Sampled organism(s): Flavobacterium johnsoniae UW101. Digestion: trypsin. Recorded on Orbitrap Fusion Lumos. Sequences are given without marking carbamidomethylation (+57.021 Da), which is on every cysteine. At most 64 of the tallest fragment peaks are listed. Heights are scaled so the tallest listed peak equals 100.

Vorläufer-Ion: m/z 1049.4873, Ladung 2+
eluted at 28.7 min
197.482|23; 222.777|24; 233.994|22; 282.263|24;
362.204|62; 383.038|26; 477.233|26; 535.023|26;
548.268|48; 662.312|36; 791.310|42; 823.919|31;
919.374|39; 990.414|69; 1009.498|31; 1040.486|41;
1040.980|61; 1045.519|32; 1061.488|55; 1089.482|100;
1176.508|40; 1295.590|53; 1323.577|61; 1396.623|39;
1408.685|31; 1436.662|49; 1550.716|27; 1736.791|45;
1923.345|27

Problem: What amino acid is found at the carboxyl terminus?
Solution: The residue is lysine (K).

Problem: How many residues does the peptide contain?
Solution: Peptide length = 20 residues.

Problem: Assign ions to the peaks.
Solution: 1089.482 -> b11; 990.414 -> b10; 362.204 -> y3; 1323.577 -> b13; 1040.980 -> parent-NH3(2+); 1061.488 -> a11; 1295.590 -> a13; 1436.662 -> b14; 548.268 -> y5; 1736.791 -> b17; 791.310 -> b7; 1040.486 -> parent-H2O(2+); 1176.508 -> b12; 919.374 -> b9; 662.312 -> y6; 1009.498 -> y9; 1550.716 -> b15; 477.233 -> y4

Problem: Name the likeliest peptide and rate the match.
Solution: SDRESSEGAAVSFINADNTK
Conf.: confident, 99%
Not ruled out: none

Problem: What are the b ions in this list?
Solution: b7, b9, b10, b11, b12, b13, b14, b15 and b17.